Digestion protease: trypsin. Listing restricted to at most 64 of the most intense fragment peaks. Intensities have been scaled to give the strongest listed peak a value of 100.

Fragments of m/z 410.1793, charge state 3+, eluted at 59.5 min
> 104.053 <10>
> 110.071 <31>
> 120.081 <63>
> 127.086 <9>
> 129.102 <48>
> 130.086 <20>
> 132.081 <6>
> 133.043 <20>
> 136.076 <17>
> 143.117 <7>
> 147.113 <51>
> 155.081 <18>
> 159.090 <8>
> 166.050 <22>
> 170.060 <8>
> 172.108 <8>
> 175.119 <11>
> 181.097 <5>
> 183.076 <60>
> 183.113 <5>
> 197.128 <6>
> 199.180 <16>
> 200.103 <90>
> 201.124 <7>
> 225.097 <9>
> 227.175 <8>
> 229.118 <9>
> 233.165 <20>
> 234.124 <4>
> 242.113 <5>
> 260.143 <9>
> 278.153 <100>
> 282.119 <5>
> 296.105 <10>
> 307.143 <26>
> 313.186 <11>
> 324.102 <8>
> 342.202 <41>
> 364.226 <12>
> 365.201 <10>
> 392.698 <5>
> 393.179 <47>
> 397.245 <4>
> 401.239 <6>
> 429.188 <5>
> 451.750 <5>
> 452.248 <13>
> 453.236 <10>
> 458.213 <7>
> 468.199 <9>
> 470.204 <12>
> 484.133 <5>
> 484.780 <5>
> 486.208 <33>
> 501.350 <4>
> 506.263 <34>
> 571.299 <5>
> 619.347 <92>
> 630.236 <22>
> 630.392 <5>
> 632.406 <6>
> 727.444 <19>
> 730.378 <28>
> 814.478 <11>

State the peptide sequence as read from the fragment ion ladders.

For the precursor at m/z 410.1793 in charge state 3+, the neutral mass is 1227.516 Da.

y ladder (C-terminus first), start = water + proton (19.018):
y1 147.113: +128.095 = K
y2 307.143: +160.030 = C(+57.02)
y3 470.204: +163.061 = Y
y4 630.236: +160.032 = C(+57.02)
MH+ - last y ion: 598.29 = unidentified residues

With a proton (1.007) as the starting point, the b ladder from the N-terminus reads:
b2 225.097: +224.090 = perhaps H + S (order unknown)
b3 282.119: +57.022 = G
b4 429.188: +147.069 = F
b5 486.208: +57.020 = G

The complement of y 630.236 lies 113.09 from b 486.208: L/I

So far the sequence reads (224.090 Da)GFGLC[Carbamidomethyl]YC[Carbamidomethyl]K, with masses in place of the unread parts. Mass does not tell L from I, so L stands for either.

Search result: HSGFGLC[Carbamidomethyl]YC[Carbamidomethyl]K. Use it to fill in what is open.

HS accounts for the 224.090 gap (calc. 224.091).
Whole peptide: calculated 1227.516 Da, measured 1227.516.

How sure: 99%
Annotated peaks:
- 110.071: immonium H
- 120.081: immonium F
- 129.102: y1-H2O+
- 130.086: y1-NH3+
- 133.043: immonium C(cam)
- 136.076: immonium Y
- 147.113: y1+
- 225.097: b2+
- 282.119: b3+
- 307.143: y2+
- 429.188: b4+
- 458.213: a5+
- 468.199: b5-H2O+
- 470.204: y3+
- 484.133: internal C[Carbamidomethyl]YC[Carbamidomethyl]
- 486.208: b5+
- 630.236: y4+